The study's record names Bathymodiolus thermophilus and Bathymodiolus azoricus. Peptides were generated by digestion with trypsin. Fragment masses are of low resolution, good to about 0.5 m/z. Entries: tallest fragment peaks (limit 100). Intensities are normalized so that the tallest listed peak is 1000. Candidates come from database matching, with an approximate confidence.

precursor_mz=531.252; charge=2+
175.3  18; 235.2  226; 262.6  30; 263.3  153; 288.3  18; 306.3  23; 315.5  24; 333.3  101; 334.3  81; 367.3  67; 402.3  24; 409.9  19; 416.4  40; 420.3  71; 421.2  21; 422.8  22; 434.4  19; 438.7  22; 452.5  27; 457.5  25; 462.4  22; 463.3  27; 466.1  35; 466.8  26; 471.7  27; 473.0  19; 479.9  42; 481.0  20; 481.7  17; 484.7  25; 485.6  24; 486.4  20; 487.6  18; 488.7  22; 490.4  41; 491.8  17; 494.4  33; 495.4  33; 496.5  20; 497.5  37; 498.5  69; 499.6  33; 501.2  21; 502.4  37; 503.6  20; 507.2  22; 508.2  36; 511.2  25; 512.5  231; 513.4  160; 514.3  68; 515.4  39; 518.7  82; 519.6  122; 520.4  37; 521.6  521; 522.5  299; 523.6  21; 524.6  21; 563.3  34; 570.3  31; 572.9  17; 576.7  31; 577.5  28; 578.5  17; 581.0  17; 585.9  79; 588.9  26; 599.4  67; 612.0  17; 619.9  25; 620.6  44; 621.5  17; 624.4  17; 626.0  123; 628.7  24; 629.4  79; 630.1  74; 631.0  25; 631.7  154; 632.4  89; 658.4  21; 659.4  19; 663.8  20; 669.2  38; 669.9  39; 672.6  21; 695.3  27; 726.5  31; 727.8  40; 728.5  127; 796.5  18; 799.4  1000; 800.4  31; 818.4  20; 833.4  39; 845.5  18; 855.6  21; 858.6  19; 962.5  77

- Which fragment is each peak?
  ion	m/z
y3	367.3
y5	599.4
y6	728.5
y7	799.4
y8	962.5
b2	263.3
b4	463.3
b6	695.3
a2	235.2
a3	306.3
y7+i	800.4

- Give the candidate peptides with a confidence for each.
  VYAETMYGK
How sure: almost certain, 99%

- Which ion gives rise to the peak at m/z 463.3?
  The annotation at m/z 463.3 is b4, which stands for the first 4 residues (VYAE), charge 1+.